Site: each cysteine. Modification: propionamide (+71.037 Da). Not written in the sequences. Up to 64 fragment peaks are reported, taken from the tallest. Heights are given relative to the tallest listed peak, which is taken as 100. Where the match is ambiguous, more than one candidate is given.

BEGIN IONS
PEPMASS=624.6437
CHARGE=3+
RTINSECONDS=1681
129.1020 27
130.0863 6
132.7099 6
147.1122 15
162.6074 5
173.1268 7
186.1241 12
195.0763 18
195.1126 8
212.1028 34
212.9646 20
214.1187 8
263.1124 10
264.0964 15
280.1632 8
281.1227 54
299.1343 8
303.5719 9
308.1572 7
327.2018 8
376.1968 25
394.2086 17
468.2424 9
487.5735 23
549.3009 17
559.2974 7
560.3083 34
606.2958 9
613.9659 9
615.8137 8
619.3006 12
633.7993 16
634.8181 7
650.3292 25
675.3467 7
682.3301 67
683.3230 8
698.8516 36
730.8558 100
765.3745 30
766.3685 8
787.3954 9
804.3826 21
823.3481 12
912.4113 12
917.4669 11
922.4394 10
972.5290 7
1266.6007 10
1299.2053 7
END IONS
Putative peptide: NPSLPPPEKM[Oxidation]PEAYSAK (high, 99%)
Modifications: oxidation on M10; Mass error: -2.3 ppm; Share of listed intensity explained: 56%; Cleavages seen: 9 of 16; Protein match: Dihydropyrimidine dehydrogenase [NADP(+)] (DPYD, Q28007); Residues: 173-189; Species: Bos taurus; Precursor neutral mass: 1870.909 Da; Residues whose order the peaks leave open: N1-P2, P7-K9, P11-A13, Y14-A16
Assignments:
129.1020: y1-H2O+
130.0863: y1-NH3+
147.1122: y1+
195.0763: b2-NH3+
195.1126: int PP
212.1028: b2+
281.1227: b3-H2O+
299.1343: b3+
394.2086: b4-H2O+
468.2424: y4+
549.3009: int PPPEK
633.7993: y11++
650.3292: y12-CH4SO++
682.3301: y12++
730.8558: y13++
765.3745: y7+
787.3954: y14++
912.4113: y8+
1266.6007: y11+

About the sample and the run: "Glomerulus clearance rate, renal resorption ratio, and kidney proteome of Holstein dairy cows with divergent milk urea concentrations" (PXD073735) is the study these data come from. Taxon: Bos taurus. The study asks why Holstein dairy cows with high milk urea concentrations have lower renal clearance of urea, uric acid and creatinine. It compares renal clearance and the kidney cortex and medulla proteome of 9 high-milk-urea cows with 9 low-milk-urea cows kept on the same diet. Experimental condition: strain: German Holstein; material: kidney cortex and medulla; medium: total mixed ration, 15% crude protein. The proteins had been digested by trypsin. Source instrument: Q Exactive HF.